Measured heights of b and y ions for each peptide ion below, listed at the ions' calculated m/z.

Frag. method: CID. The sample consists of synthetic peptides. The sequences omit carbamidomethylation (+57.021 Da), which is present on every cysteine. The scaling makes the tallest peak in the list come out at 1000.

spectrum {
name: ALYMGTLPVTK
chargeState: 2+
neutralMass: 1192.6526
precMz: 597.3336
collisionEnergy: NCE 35
• 185.128(70) [b2]
• 248.160(47) [y2]
• 348.192(465) [b3]
• 444.282(814) [y4]
• 479.232(256) [b4]
• 505.273(907) [y9 2+]
• 536.254(116) [b5]
• 557.366(186) [y5]
• 561.815(23) [y10 2+]
• 637.301(93) [b6]
• 658.413(209) [y6]
• 715.435(1000) [y7]
• 750.385(372) [b7]
• 846.475(372) [y8]
• 847.438(140) [b8]
• 946.507(47) [b9]
• 1009.539(302) [y9]
• 1047.554(116) [b10]
}

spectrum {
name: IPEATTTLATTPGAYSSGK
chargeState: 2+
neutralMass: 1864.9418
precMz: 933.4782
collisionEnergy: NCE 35
• 291.166(10) [y3]
• 340.187(20) [b3]
• 378.198(70) [y4]
• 411.224(30) [b4]
• 484.738(10) [y10 2+]
• 512.271(50) [b5]
• 541.262(80) [y5]
• 612.299(20) [y6]
• 613.319(30) [b6]
• 669.320(50) [y7]
• 714.367(90) [b7]
• 766.373(1000) [y8]
• 827.451(160) [b8]
• 828.410(50) [y17 2+]
• 867.421(480) [y9]
• 876.936(180) [y18 2+]
• 898.488(160) [b9]
• 968.468(650) [y10]
• 999.536(40) [b10]
• 1039.505(920) [y11]
• 1100.583(50) [b11]
• 1152.589(350) [y12]
• 1197.636(30) [b12]
• 1253.637(250) [y13]
• 1254.658(110) [b13]
• 1325.695(20) [b14]
• 1354.685(190) [y14]
• 1455.733(120) [y15]
• 1488.758(20) [b15]
• 1526.770(50) [y16]
• 1655.812(40) [y17]
}

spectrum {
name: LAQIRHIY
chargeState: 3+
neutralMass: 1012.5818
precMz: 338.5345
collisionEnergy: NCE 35
• 182.081(90) [y1]
• 185.128(70) [b2]
• 294.666(10) [y4 2+]
• 295.165(60) [y2]
• 351.208(20) [y5 2+]
• 360.219(110) [b6 2+]
• 415.238(440) [y6 2+]
• 416.761(100) [b7 2+]
• 426.271(130) [b4]
• 450.756(1000) [y7 2+]
• 719.431(20) [b6]
}

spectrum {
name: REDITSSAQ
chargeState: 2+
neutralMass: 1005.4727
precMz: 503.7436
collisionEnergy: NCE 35
• 147.076(140) [y1]
• 218.114(75) [y2]
• 257.635(21) [b4 2+]
• 305.146(75) [y3]
• 392.178(129) [y4]
• 395.190(43) [b7 2+]
• 401.178(21) [b3]
• 430.709(129) [b8 2+]
• 493.225(172) [y5]
• 514.262(183) [b4]
• 615.310(226) [b5]
• 702.342(118) [b6]
• 721.336(21) [y7]
• 789.374(140) [b7]
• 860.411(1000) [b8]
}

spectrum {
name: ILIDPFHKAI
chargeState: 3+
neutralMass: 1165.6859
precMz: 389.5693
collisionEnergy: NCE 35
• 132.102(30) [y1]
• 227.175(200) [b2]
• 340.259(20) [b3]
• 356.711(360) [y6 2+]
• 414.224(60) [y7 2+]
• 455.286(70) [b4]
• 468.293(10) [y4]
• 470.766(1000) [y8 2+]
• 518.303(30) [b9 2+]
• 527.308(280) [y9 2+]
• 712.414(20) [y6]
}

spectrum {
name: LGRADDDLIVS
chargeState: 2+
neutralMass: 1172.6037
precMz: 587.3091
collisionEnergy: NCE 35
• 205.118(120) [y2]
• 318.202(10) [y3]
• 327.214(10) [b3]
• 428.712(70) [b8 2+]
• 485.254(660) [b9 2+]
• 502.256(20) [y9 2+]
• 513.278(70) [b5]
• 530.767(190) [y10 2+]
• 534.788(1000) [b10 2+]
• 546.313(10) [y5]
• 628.305(30) [b6]
• 743.332(30) [b7]
• 856.416(230) [b8]
• 969.500(840) [b9]
• 1068.568(10) [b10]
}

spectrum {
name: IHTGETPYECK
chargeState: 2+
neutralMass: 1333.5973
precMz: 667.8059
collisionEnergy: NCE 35
• 251.150(375) [b2]
• 307.143(125) [y2]
• 352.198(100) [b3]
• 436.186(25) [y3]
• 538.262(50) [b5]
• 594.753(50) [b10 2+]
• 611.264(325) [y10 2+]
• 639.310(100) [b6]
• 696.302(175) [y5]
• 797.350(150) [y6]
• 899.426(50) [b8]
• 926.392(50) [y7]
• 983.414(350) [y8]
• 1028.468(125) [b9]
• 1084.462(1000) [y9]
• 1188.499(25) [b10]
}

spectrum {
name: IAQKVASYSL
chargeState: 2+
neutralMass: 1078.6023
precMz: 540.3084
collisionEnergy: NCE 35
• 185.128(101) [b2]
• 219.134(319) [y2]
• 313.187(145) [b3]
• 382.197(551) [y3]
• 384.219(43) [y7 2+]
• 431.245(58) [b8 2+]
• 441.282(174) [b4]
• 448.248(304) [y8 2+]
• 469.229(638) [y4]
• 474.761(565) [b9 2+]
• 483.766(145) [y9 2+]
• 611.388(1000) [b6]
• 639.335(116) [y6]
• 698.420(203) [b7]
• 767.430(188) [y7]
• 861.483(594) [b8]
• 895.488(304) [y8]
• 948.515(188) [b9]
• 966.525(72) [y9]
}

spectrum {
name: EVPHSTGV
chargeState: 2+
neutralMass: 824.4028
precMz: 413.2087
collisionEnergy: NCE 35
• 118.086(40) [y1]
• 175.108(260) [y2]
• 229.118(210) [b2]
• 275.635(10) [b5 2+]
• 276.155(40) [y3]
• 299.153(700) [y6 2+]
• 326.171(30) [b3]
• 348.687(30) [y7 2+]
• 354.669(1000) [b7 2+]
• 363.187(640) [y4]
• 463.230(20) [b4]
• 500.246(40) [y5]
• 597.299(830) [y6]
• 651.310(20) [b6]
• 696.367(580) [y7]
• 708.331(160) [b7]
}